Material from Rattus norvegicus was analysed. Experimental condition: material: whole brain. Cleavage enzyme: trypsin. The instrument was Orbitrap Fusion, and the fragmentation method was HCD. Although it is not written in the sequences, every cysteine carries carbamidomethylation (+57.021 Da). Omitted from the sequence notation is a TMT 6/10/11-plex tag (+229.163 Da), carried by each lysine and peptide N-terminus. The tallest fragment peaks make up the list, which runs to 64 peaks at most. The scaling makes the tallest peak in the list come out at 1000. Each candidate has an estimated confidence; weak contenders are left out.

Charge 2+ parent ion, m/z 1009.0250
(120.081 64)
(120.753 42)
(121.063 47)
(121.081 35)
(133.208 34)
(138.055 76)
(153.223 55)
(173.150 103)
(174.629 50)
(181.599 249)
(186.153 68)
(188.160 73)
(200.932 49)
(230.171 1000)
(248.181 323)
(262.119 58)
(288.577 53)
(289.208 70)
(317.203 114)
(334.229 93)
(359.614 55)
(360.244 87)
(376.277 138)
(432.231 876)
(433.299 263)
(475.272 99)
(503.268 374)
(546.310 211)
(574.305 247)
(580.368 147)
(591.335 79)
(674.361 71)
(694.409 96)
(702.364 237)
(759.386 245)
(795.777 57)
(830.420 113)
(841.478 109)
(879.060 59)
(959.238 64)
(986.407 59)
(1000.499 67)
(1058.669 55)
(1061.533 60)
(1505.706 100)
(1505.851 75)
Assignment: SDAAQGATSASFNFGK [0.99]
PTMs: only the fixed ones
Elemental formula: C82[13C]8H139N21[15N]2O29
Calculated monoisotopic mass: 2016.0318 Da
Share of listed intensity explained: 67%
Backbone bonds with an ion: 12 of 15
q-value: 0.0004
Taxon: Rattus norvegicus
Order taken from the database: T8-S11
Fragment ions: immonium F 120.08, tag ion 230.17, internal-FN 262.12, a1 289.21, b1 317.20, y1 376.28, b2 432.23, y2 433.30, a3 475.27, b3 503.27, a4 546.31, b4 574.31, y3 580.37, y4 694.41, b5 702.36, b6 759.39, b7 830.42, y5 841.48